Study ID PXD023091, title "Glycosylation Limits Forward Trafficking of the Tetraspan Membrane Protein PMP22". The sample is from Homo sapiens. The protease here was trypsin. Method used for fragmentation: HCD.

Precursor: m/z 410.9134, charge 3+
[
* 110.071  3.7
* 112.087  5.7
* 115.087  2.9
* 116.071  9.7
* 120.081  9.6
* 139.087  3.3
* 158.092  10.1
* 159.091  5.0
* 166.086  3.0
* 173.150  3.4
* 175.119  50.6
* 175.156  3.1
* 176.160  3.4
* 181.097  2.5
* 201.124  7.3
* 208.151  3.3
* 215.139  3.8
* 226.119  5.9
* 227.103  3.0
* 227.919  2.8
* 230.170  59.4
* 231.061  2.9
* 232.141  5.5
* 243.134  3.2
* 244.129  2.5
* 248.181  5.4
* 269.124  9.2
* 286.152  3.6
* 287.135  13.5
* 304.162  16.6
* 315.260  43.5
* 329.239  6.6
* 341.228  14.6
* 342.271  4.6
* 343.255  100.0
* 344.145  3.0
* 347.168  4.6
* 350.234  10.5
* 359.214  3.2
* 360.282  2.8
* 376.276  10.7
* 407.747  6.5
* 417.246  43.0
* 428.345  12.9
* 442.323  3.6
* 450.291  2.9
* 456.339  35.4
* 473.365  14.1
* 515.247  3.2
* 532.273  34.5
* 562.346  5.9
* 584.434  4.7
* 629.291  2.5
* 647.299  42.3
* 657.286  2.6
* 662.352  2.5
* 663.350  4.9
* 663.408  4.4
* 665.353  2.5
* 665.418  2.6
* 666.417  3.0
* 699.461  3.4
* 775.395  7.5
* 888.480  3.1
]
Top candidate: LIK[+229.1629]DDIER
Estimated probability: 0.99
Molecular formula: C51[13C]4H96N13[15N]O17
Theoretical neutral mass: 1229.7182 Da
Mass error: +0.1 ppm
Explained intensity: 46%
Backbone bonds with an ion: 5 of 7
Observed mass: 1229.718 Da
Fragment matches:
mz,ion
112.087,R-NH3 immonium
158.092,y(1)-NH3
175.119,y(1)
230.170,whole tag
286.152,y(2)-H2O
287.135,y(2)-NH3
304.162,y(2)
341.228,b(4)-H2O^2+
344.145,int. DDI
350.234,b(4)^2+
407.747,b(5)^2+
417.246,y(3)
515.247,y(4)-NH3
532.273,y(4)
584.434,b(3)
629.291,y(5)-H2O
647.299,y(5)
699.461,b(4)